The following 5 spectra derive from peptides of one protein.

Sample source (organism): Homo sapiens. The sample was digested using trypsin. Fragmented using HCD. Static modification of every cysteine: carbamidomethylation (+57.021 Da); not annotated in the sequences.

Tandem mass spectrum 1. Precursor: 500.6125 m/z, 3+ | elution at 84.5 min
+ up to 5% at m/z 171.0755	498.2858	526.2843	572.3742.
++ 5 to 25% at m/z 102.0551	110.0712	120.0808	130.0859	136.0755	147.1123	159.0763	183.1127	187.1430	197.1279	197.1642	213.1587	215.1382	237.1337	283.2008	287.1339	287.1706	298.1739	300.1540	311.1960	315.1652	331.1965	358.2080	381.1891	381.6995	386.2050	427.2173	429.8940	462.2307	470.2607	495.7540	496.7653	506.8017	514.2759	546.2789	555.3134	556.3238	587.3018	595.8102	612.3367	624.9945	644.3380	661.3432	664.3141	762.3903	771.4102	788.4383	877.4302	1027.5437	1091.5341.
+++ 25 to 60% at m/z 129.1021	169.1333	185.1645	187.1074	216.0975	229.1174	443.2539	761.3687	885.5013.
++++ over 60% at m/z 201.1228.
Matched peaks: y(1) +K 147.1123; y(5) 661.3432; y(6) +T 762.3903; y(6)++ 381.6995; y(8)++ +LD 495.7540; y(9)++ +T 546.2789; y(10)++ +V 595.8102; y(11)++ +P 644.3380; y(11)+++ 429.8940; b(2) +VL 213.1587; y(1)-H2O 129.1021; y(1)-NH3 130.0859; y(9)-CH4SO 1027.5437; y(9)-CH4SO++ 514.2759; y(10)-NH3++ 587.3018; y(11)-CH4SO++ 612.3367; a(2) 185.1645
Likeliest peptide: VLPVTLDTPM[+15.9949]NRK [fairly high]; else VLPVTLDTP[+15.9949]MNRK [very low]
The site of the modification is ambiguous.

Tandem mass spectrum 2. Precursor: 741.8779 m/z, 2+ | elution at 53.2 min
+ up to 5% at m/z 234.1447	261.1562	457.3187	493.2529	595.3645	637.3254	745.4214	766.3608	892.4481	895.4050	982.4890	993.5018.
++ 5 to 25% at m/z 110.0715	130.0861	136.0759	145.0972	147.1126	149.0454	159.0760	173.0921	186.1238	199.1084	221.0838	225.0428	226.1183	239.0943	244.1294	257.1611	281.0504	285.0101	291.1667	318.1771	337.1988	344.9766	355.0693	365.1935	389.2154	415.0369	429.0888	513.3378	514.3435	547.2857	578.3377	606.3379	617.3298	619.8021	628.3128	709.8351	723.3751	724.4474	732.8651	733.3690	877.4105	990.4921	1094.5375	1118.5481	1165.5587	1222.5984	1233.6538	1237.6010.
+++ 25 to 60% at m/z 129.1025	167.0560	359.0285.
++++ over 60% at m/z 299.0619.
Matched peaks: y(2) +KN 261.1562; y(3) +G 318.1771; y(4) +A 389.2154; y(8) 877.4105; y(9) +L 990.4921; y(10) +Q 1118.5481; y(11)++ +H 628.3128; b(4) 365.1935; b(5) +Q 493.2529; b(6) +L 606.3379; b(7) +C 766.3608; b(10) +QSL 1094.5375; b(11) +A 1165.5587; b(12) +G 1222.5984; y(2)-NH3 244.1294; y(11)-H2O 1237.6010; y(11)-NH3++ 619.8021; a(4) 337.1988; a(6) 578.3377; precursor-H2O++ 732.8651; precursor-NH3++ 733.3690; immonium H 110.0715
Likeliest peptide: GAVHQLCQSLAGKN [high]

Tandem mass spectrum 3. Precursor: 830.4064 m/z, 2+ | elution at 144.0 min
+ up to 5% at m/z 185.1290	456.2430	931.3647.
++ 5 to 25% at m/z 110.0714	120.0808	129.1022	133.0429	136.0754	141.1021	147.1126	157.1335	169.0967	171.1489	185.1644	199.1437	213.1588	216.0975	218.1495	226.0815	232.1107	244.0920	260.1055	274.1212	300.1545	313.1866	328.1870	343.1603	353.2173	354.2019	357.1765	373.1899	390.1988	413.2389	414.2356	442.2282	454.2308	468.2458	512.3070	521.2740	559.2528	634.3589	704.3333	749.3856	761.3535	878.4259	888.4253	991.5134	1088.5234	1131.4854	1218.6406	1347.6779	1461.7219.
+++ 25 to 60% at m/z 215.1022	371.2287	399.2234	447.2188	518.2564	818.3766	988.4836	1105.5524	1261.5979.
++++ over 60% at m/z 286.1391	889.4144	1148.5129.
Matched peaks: y(1) +K 147.1126; y(2) +A 218.1495; y(4) +GN[+0.9840] 390.1988; y(5) +G 447.2188; y(6) +A 518.2564; y(7) +W 704.3333; y(8) +G 761.3535; y(9) +G 818.3766; y(10) +A 889.4144; y(11) +V 988.4836; y(12) +C 1148.5129; y(13) +L 1261.5979; b(2) +VD 215.1022; b(3) +A 286.1391; b(4) +I 399.2234; b(5) +L 512.3070; y(1)-H2O 129.1022; y(12)-NH3 1131.4854; a(4) 371.2287; internal-AI-CO 157.1335; internal-AI 185.1290; internal-CV-CO 232.1107; internal-GN[+0.9840]A 244.0920; internal-CV 260.1055; internal-LC 274.1212; internal-DAI 300.1545; internal-LCV 373.1899; internal-DAIL 413.2389; immonium C(cam) 133.0429
Likeliest peptide: VDAILCVAGGWAGGN[+0.9840]AK [fairly high]

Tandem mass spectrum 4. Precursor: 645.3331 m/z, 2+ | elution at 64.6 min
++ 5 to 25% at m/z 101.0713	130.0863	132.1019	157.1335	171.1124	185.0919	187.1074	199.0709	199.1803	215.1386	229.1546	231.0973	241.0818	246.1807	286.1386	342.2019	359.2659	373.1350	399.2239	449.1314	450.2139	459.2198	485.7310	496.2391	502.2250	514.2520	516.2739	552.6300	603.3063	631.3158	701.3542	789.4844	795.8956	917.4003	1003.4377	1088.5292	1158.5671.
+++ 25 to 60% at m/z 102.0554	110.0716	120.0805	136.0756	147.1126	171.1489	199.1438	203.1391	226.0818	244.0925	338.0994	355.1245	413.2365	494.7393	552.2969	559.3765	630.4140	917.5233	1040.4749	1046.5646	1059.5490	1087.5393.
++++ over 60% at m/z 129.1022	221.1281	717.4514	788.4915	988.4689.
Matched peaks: y(1) +K 147.1126; y(2) +V 246.1807; y(3) +I 359.2659; y(5) +SI 559.3765; y(6) +A 630.4140; y(7) +S 717.4514; y(8) +A 788.4915; y(9) +E 917.5233; y(10) +E 1046.5646; b(2) +EN 244.0925; b(3) +E 373.1350; y(1)-H2O 129.1022; y(1)-NH3 130.0863; y(2)-NH3 229.1546; b(2)-H2O 226.0818; b(3)-H2O 355.1245; a(1) 102.0554
Likeliest peptide: ENEEASASIIVK [high]

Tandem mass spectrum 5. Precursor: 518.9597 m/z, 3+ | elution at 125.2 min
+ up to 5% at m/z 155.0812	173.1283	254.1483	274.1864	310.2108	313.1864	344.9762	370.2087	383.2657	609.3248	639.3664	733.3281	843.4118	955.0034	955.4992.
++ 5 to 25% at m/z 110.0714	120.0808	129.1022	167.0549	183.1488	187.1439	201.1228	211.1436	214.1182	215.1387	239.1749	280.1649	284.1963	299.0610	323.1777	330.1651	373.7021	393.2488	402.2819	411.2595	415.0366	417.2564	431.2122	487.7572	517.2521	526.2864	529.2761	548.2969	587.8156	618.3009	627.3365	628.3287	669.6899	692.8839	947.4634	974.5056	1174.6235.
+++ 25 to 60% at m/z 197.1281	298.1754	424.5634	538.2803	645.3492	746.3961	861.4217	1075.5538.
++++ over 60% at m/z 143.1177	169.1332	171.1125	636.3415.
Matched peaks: y(3) +NRK 417.2564; y(4) +M 548.2969; y(5) +P 645.3492; y(5)++ 323.1777; y(6) +T 746.3961; y(6)++ 373.7021; y(7) +D 861.4217; y(7)++ 431.2122; y(8) +L 974.5056; y(8)++ 487.7572; y(9) +T 1075.5538; y(9)++ 538.2803; y(10) +V 1174.6235; y(10)++ 587.8156; y(11)++ +P 636.3415; y(11)+++ 424.5634; y(12)++ +L 692.8839; b(2) +AV 171.1125; b(3) +L 284.1963; y(1)-H2O 129.1022; y(5)-NH3 628.3287; y(7)-H2O 843.4118; y(9)-H2O++ 529.2761; y(11)-H2O++ 627.3365; a(2) 143.1177; internal-PV-CO 169.1332; internal-VT-CO 173.1283; internal-LP-CO 183.1488; internal-TL-CO 187.1439; internal-PV 197.1281; internal-VT 201.1228; internal-LP 211.1436; internal-TL 215.1387; internal-PVT-H2O 280.1649; internal-PVT 298.1754; internal-VLP 310.2108; internal-TLD 330.1651; internal-LPVT 411.2595; internal-PVTLD 526.2864
Likeliest peptide: AVLPVTLDTPMNRK [high]

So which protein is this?
Dihydropteridine reductase (QDPR, P09417).

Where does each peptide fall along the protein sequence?
ENEEASASIIVK (44-55), VDAILCVAGGWAGGNAK (80-96), GAVHQLCQSLAGKN (155-168), AVLPVTLDTPMNRK (179-192), VLPVTLDTPMNRK (180-192).

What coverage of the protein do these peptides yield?
covered=57; length=244 residues; coverage=23%